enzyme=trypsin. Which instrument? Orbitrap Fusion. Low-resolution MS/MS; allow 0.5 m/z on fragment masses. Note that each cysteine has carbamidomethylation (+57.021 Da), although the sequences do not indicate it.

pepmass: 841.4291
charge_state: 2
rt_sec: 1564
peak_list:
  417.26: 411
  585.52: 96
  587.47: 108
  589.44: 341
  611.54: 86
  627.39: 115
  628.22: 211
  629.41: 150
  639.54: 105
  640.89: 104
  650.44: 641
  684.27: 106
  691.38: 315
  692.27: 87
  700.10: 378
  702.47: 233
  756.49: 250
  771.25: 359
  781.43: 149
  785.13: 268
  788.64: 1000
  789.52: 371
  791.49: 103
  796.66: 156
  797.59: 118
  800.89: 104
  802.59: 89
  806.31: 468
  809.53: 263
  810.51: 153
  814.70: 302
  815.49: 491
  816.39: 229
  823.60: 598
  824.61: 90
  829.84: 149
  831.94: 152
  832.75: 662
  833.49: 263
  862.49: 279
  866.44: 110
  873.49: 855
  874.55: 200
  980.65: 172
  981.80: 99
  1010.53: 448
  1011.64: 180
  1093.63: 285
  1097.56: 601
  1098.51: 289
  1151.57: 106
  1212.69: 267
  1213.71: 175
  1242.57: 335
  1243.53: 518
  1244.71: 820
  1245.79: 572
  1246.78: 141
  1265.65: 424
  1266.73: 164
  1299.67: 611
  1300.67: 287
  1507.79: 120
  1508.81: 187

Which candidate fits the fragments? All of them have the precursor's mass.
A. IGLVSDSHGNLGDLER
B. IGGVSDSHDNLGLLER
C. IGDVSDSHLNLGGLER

A

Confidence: 99%
Ion assignments: [(417.26, "y3"), (589.44, "y5"), (702.47, "y6"), (873.49, "y8"), (1010.53, "y9"), (1097.56, "y10"), (1212.69, "y11"), (1299.67, "y12"), (650.44, "y12++"), (700.10, "y13++"), (756.49, "y14++"), (785.13, "y15++"), (809.53, "b8"), (866.44, "b9"), (980.65, "b10"), (1093.63, "b11"), (1265.65, "b13"), (1507.79, "b15"), (791.49, "b8-H2O"), (781.43, "a8"), (832.75, "p-H2O++"), (810.51, "b8 13C"), (874.55, "y8 13C"), (981.80, "b10 13C"), (1011.64, "y9 13C"), (1098.51, "y10 13C"), (1213.71, "y11 13C"), (1266.73, "b13 13C"), (1300.67, "y12 13C")]